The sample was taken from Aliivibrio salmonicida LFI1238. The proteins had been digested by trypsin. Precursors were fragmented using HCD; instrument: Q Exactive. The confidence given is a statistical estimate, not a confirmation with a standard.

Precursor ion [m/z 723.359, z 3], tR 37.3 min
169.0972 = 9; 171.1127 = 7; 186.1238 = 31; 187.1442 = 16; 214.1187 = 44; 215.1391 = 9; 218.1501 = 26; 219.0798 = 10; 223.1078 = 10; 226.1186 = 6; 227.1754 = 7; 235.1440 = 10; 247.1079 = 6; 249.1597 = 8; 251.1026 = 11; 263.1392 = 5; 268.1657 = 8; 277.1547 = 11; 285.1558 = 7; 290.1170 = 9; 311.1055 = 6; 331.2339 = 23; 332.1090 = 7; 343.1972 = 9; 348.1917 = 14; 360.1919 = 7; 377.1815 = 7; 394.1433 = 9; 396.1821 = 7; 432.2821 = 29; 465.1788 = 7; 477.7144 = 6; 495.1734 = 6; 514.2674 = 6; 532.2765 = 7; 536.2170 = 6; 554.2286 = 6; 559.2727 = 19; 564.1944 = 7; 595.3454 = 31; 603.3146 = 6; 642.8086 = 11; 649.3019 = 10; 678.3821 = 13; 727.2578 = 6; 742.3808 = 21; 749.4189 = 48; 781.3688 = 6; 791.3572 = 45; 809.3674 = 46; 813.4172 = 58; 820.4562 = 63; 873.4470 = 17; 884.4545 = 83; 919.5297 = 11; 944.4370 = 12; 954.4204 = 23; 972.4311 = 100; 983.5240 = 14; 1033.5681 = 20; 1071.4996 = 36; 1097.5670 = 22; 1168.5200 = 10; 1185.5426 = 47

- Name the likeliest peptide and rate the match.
  #1 KVDTDYSYVNVAAM[Oxidation]YTLAK | very high, 99%

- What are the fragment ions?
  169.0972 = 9 ?; 171.1127 = 7 int. VA; 186.1238 = 31 int. VN-CO; 187.1442 = 16 int. TL-CO; 214.1187 = 44 int. VN; 215.1391 = 9 int. TL; 218.1501 = 26 y2+; 219.0798 = 10 int. AM[Oxidation]; 223.1078 = 10 int. YS-CO; 226.1186 = 6 ?; 227.1754 = 7 ?; 235.1440 = 10 int. YV-CO; 247.1079 = 6 ?; 249.1597 = 8 ?; 251.1026 = 11 int. YS; 263.1392 = 5 int. YV; 268.1657 = 8 ?; 277.1547 = 11 ?; 285.1558 = 7 int. NVA; 290.1170 = 9 int. AAM[Oxidation]; 311.1055 = 6 int. M[Oxidation]Y; 331.2339 = 23 y3+; 332.1090 = 7 int. DTD; 343.1972 = 9 b3+; 348.1917 = 14 ?; 360.1919 = 7 ?; 377.1815 = 7 int. YVN; 394.1433 = 9 ?; 396.1821 = 7 b7-H2O++; 432.2821 = 29 y4+; 465.1788 = 7 ?; 477.7144 = 6 b8-H2O++; 495.1734 = 6 int. DTDY; 514.2674 = 6 ?; 532.2765 = 7 ?; 536.2170 = 6 ?; 554.2286 = 6 ?; 559.2727 = 19 b5+; 564.1944 = 7 ?; 595.3454 = 31 y5+; 603.3146 = 6 ?; 642.8086 = 11 b11++; 649.3019 = 10 ?; 678.3821 = 13 y6-CH4SO+; 727.2578 = 6 ?; 742.3808 = 21 y6+; 749.4189 = 48 y7-CH4SO+; 781.3688 = 6 a7+; 791.3572 = 45 b7-H2O+; 809.3674 = 46 b7+; 813.4172 = 58 y7+; 820.4562 = 63 y8-CH4SO+; 873.4470 = 17 ?; 884.4545 = 83 y8+; 919.5297 = 11 y9-CH4SO+; 944.4370 = 12 a8+; 954.4204 = 23 b8-H2O+; 972.4311 = 100 b8+; 983.5240 = 14 y9+; 1033.5681 = 20 y10-CH4SO+; 1071.4996 = 36 b9+; 1097.5670 = 22 y10+; 1168.5200 = 10 b10-NH3+; 1185.5426 = 47 b10+